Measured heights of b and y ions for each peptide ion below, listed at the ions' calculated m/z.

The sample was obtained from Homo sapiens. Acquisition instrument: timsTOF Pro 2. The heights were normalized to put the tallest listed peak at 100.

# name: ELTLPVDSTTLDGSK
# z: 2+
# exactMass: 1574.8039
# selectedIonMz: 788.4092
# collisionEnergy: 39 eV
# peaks
243.13=84 <b2>
291.17=56 <y3>
344.18=47 <b3>
457.27=97 <b4>
519.28=32 <y5>
620.33=73 <y6>
721.37=35 <y7>
808.40=51 <y8>
923.43=29 <y9>
1022.50=42 <y10>
1119.55=100 <y11>
1333.68=38 <y13>
END

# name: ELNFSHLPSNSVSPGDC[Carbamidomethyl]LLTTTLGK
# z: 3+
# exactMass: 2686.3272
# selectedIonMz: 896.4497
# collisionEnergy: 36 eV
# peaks
357.18=22 <b3>
504.25=32 <b4>
570.28=28 <b10^2>
591.28=31 <b5>
613.79=27 <b11^2>
620.36=23 <y6>
638.33=100 <y12^2>
681.85=67 <y13^2>
706.84=23 <b13^2>
733.45=11 <y7>
841.39=10 <b16^2>
841.42=16 <b7>
846.53=15 <y8>
977.95=20 <b18^2>
1006.56=11 <y9>
1121.59=20 <y10>
1135.54=19 <b21^2>
1178.61=18 <y11>
1223.11=39 <y23^2>
1226.58=34 <b11>
1275.66=16 <y12>
1325.65=19 <b12>
1362.69=6 <y13>
1412.68=15 <b13>
END

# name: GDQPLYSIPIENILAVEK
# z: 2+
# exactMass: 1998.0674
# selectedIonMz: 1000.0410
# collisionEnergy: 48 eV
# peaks
398.17=100 <b4>
446.26=86 <y4>
559.34=86 <y5>
761.35=89 <b7>
874.43=82 <b8>
1028.60=33 <y9>
1125.65=81 <y10>
1325.77=50 <y12>
END

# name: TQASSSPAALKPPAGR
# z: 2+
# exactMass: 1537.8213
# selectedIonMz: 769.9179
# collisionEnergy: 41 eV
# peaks
400.23=41 <y4>
497.28=100 <y5>
625.38=59 <y6>
659.30=61 <b7>
738.46=39 <y7>
801.37=47 <b9>
809.50=47 <y8>
977.59=31 <y10>
1042.55=10 <b11>
1064.62=30 <y11>
1139.61=58 <b12>
1151.65=56 <y12>
1309.72=34 <y14>
END

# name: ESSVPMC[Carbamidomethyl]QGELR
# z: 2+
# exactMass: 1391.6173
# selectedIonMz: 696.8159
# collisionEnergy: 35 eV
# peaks
304.11=53 <b3>
403.18=26 <b4>
417.25=28 <y3>
474.27=36 <y4>
602.33=31 <y5>
762.36=37 <y6>
893.40=67 <y7>
990.45=100 <y8>
1263.58=35 <y11>
END

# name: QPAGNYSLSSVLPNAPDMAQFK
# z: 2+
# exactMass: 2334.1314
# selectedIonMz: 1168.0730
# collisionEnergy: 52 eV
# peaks
468.22=44 <b5>
493.28=53 <y4>
624.32=100 <y5>
739.34=16 <y6>
831.40=24 <b8>
836.40=17 <y7>
907.43=23 <y8>
918.43=45 <b9>
1104.53=51 <b11>
1118.53=59 <y10>
1217.62=54 <b12>
1231.61=51 <y11>
END

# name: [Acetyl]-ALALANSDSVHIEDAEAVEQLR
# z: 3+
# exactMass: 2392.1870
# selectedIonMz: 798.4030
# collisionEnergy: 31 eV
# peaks
416.26=5 <y3>
682.35=22 <b13^2>
798.40=100 <b8>
798.40=76 <y14^2>
899.43=6 <y16^2>
991.97=28 <y18^2>
1048.52=28 <y19^2>
1053.50=6 <b20^2>
1084.03=24 <y20^2>
1140.58=27 <y21^2>
END

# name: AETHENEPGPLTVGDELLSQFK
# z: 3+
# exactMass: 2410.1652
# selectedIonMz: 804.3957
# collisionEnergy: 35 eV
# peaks
294.18=43 <y2>
483.20=51 <b9^2>
509.27=46 <y4>
531.73=46 <b10^2>
568.24=27 <b5>
568.30=46 <y10^2>
588.27=44 <b11^2>
618.83=44 <y11^2>
622.36=34 <y5>
638.79=38 <b12^2>
682.28=26 <b6>
716.84=48 <b14^2>
735.44=25 <y6>
800.93=36 <y15^2>
811.32=10 <b7>
838.87=33 <b16^2>
864.48=30 <y7>
908.37=13 <b8>
965.40=39 <b9>
1036.53=100 <y9>
1135.60=29 <y10>
1175.53=27 <b11>
1236.65=9 <y11>
1276.58=19 <b12>
1547.70=15 <b15>
END

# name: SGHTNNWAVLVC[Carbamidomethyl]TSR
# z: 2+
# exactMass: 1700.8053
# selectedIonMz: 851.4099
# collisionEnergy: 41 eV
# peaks
282.12=57 <b3>
363.20=95 <y3>
383.17=66 <b4>
497.21=39 <b5>
523.23=50 <y4>
622.30=80 <y5>
735.38=26 <y6>
797.33=100 <b7>
834.45=73 <y7>
868.37=43 <b8>
905.49=62 <y8>
967.44=26 <b9>
1091.57=46 <y9>
1205.61=58 <y10>
END

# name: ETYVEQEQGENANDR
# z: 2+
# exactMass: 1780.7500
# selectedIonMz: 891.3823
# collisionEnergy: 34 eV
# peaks
290.15=43 <y2>
404.19=65 <y3>
475.23=45 <y4>
493.23=65 <b4>
589.27=55 <y5>
622.27=82 <b5>
718.31=29 <y6>
750.33=20 <b6>
775.33=65 <y7>
879.37=64 <b7>
903.39=56 <y8>
1032.43=100 <y9>
1193.50=26 <b10>
1289.54=21 <y11>
1307.54=55 <b11>
END

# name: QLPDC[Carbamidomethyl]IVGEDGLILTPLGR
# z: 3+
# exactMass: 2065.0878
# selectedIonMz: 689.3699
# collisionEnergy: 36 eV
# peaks
442.28=82 <y4>
454.23=23 <b4>
543.32=94 <y5>
614.26=57 <b5>
656.41=77 <y6>
670.38=94 <y13^2>
727.34=51 <b6>
769.49=100 <y7>
826.41=43 <b7>
882.58=57 <y8>
883.43=31 <b8>
939.60=72 <y9>
1012.48=28 <b9>
1054.63=38 <y10>
1127.50=7 <b10>
1184.53=35 <b11>
1240.69=18 <y12>
1297.61=13 <b12>
END

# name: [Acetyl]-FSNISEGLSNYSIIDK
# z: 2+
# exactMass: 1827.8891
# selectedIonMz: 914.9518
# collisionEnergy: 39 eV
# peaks
591.28=80 <b5>
720.32=100 <b6>
977.46=68 <b9>
1109.58=24 <y10>
1238.63=57 <y11>
1325.66=66 <y12>
END

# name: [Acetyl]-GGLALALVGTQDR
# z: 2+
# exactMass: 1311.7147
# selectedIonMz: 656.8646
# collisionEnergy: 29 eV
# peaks
290.15=28 <y2>
341.18=100 <b4>
418.20=48 <y3>
638.39=6 <b7>
859.46=9 <y8>
895.52=24 <b10>
972.55=66 <y9>
1023.58=11 <b11>
END

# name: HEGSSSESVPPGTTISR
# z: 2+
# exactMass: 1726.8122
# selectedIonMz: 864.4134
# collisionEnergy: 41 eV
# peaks
324.13=57 <b3>
476.28=100 <y4>
828.46=59 <y8>
900.37=44 <b9>
1014.56=34 <y10>
1230.63=15 <y12>
END